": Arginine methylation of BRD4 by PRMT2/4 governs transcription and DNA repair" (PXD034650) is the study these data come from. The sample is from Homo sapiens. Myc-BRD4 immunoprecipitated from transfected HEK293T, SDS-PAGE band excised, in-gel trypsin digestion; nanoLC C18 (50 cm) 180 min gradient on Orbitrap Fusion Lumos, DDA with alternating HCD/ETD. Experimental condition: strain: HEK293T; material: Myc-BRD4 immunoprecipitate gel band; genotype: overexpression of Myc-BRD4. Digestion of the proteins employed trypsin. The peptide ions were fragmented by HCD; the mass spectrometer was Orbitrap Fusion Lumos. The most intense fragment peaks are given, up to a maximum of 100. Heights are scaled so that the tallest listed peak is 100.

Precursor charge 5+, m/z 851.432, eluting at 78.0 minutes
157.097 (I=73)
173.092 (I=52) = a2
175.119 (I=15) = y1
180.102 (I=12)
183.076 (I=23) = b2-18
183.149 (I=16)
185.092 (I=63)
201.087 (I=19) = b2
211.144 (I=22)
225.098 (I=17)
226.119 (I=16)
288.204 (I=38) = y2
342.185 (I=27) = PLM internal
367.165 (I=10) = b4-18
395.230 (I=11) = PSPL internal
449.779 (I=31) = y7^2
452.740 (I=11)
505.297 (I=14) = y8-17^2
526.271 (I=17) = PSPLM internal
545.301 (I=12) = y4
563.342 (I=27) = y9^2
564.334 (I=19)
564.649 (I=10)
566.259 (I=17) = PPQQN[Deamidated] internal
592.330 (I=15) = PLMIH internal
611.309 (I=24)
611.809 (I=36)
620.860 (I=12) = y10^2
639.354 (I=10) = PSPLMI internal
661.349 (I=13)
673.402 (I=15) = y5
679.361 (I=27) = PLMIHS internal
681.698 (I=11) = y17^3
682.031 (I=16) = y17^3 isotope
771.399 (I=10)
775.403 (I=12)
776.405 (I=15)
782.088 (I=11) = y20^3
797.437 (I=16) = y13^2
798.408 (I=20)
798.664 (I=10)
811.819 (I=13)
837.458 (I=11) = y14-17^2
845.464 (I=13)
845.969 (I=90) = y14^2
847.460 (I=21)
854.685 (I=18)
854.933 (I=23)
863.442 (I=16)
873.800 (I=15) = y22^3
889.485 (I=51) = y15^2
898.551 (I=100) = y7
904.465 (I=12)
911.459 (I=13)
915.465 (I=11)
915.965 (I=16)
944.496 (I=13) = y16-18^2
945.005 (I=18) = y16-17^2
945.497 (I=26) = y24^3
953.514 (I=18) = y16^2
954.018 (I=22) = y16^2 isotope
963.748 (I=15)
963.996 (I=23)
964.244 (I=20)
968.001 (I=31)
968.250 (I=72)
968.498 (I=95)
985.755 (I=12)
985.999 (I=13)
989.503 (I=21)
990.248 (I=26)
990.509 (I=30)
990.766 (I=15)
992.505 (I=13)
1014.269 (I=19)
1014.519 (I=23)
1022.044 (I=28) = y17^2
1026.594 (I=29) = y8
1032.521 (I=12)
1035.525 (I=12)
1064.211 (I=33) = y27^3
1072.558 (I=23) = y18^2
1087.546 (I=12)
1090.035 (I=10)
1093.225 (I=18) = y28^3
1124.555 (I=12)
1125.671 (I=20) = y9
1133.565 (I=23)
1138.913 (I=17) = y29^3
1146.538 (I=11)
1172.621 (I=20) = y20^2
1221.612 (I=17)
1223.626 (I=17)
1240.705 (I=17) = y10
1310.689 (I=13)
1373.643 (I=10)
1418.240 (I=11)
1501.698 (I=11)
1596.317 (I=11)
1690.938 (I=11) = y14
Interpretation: EAPSPLMIHSPQMSQFQSLTHQSPPQQN[Deamidated]VQPKKQELR (confident, 98%)
Calculated mass: 4252.1157 Da; Intensity explained: 47%; Bond coverage: 21 of 36; Precursor neutral mass: 4252.124 Da; Order not shown by the fragments: E1-A2, P3-I8, P11-M13, S14-Q15, F16-Q17, S18-L19, P25-Q27, P31-K32, Q34-E35